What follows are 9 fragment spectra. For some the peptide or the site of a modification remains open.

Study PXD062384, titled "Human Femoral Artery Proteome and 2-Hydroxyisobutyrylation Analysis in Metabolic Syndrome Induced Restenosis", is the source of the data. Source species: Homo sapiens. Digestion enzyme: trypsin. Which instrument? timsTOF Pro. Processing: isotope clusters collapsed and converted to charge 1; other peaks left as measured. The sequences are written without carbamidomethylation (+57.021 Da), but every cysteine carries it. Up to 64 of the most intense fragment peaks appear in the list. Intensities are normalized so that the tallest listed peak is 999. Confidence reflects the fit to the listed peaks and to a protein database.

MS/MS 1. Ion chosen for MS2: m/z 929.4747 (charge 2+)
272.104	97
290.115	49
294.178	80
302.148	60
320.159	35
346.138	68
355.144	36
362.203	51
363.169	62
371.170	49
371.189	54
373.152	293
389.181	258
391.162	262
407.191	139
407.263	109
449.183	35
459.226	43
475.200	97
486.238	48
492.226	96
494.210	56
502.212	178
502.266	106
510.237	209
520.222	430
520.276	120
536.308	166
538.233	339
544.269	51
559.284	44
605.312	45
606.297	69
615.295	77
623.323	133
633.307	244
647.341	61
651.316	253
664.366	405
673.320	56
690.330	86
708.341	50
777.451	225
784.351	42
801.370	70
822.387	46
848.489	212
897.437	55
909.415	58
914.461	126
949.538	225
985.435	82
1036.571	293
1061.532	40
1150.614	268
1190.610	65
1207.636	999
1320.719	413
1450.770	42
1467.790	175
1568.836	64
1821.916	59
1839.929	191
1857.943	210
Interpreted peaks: none
Potential peptides: not identified

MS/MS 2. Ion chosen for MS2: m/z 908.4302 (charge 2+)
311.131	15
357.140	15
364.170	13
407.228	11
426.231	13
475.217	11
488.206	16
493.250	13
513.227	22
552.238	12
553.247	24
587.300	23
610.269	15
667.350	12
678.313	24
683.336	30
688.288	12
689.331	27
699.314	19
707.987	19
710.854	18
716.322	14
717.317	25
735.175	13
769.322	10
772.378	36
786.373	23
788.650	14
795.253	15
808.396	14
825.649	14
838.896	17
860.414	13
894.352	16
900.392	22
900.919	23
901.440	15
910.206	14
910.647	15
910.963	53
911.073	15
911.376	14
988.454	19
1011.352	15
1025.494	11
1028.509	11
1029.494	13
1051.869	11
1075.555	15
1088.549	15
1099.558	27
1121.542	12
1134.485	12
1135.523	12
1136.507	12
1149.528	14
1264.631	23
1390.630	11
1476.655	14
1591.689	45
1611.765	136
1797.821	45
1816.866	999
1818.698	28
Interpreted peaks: none
Potential peptides: none found

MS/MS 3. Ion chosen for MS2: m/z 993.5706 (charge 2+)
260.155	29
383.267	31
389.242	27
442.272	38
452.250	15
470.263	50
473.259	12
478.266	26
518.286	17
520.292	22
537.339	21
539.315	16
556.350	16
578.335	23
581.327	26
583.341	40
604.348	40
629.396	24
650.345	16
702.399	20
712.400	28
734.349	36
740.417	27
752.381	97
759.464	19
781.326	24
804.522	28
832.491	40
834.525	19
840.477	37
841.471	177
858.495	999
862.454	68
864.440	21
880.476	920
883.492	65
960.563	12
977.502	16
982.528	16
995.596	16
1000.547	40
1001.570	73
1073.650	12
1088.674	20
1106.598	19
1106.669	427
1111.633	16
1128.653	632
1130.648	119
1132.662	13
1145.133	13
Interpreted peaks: none
Potential peptides: unknown

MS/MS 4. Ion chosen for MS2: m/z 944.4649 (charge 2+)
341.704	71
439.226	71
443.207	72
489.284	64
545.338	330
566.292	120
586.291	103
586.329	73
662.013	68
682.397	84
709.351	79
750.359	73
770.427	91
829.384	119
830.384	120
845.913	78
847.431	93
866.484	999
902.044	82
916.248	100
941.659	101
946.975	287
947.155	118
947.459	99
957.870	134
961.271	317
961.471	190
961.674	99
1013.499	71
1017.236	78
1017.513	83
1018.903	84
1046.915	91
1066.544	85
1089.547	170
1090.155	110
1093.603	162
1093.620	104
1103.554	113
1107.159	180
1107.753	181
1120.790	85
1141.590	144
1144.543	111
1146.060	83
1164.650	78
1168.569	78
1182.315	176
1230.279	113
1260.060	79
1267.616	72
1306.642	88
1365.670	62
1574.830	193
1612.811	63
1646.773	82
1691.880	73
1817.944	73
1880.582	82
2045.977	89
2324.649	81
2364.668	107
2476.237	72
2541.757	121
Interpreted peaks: none
Potential peptides: not identified

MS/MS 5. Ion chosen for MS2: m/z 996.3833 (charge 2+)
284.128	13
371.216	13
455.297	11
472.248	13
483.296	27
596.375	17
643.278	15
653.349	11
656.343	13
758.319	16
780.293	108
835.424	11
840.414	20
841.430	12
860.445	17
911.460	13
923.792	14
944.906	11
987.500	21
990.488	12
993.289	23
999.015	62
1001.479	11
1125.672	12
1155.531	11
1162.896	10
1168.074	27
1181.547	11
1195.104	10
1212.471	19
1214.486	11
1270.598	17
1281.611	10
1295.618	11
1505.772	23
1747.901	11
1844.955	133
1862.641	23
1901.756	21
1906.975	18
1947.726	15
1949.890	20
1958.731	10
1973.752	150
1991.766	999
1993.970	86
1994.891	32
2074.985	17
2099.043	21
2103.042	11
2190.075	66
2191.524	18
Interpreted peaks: y10 1212.471, b7 780.293, parent 1991.766
Potential peptides:
- VGCYDANDASDEEEFDR [55%]

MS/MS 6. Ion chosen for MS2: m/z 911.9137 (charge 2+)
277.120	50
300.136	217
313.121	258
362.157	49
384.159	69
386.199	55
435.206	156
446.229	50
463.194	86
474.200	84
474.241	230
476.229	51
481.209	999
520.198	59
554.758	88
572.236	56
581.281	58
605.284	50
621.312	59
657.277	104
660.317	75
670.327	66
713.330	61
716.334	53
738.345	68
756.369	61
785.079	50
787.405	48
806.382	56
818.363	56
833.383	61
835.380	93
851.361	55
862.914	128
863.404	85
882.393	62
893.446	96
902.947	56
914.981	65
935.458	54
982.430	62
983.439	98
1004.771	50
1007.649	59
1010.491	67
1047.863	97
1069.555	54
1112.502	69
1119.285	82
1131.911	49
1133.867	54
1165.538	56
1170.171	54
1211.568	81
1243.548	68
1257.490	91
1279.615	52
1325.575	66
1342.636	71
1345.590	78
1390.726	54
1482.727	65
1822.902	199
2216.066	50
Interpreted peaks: none
Potential peptides: no reliable match

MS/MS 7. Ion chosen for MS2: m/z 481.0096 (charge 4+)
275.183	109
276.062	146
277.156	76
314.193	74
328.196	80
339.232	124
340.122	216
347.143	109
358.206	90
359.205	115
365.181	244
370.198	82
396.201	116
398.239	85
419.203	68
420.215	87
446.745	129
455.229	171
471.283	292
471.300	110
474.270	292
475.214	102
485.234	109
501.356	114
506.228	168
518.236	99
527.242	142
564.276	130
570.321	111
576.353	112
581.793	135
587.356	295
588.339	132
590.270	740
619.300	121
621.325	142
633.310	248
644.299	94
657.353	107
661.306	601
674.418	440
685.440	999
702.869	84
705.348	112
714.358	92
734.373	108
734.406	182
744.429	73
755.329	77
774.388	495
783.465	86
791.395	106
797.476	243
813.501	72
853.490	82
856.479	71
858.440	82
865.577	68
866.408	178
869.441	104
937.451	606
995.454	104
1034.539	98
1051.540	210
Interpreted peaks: none
Potential peptides: no confident match

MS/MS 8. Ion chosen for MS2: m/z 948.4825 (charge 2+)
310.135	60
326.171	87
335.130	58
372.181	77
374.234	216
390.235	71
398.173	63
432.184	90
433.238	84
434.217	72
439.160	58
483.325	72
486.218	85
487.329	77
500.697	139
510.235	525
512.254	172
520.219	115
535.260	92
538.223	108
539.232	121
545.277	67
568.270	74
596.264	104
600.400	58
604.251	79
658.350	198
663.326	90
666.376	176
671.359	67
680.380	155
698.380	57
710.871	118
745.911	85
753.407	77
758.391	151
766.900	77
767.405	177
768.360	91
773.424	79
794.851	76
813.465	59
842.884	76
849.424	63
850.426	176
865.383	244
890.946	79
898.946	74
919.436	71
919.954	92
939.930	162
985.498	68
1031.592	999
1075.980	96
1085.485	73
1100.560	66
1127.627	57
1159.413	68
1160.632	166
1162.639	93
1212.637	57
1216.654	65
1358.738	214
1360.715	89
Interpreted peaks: none
Potential peptides: unidentified

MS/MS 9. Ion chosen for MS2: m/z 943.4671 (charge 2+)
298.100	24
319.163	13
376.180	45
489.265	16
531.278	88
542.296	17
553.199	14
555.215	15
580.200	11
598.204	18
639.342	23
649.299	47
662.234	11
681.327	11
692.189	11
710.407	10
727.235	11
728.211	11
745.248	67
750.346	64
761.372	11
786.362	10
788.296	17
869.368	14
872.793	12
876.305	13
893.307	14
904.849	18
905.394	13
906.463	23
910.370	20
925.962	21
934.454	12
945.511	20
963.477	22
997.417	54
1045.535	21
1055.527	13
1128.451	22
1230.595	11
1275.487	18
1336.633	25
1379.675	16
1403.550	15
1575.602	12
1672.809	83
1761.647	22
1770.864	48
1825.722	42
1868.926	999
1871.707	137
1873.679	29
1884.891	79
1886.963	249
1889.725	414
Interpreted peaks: none
Potential peptides: no reliable match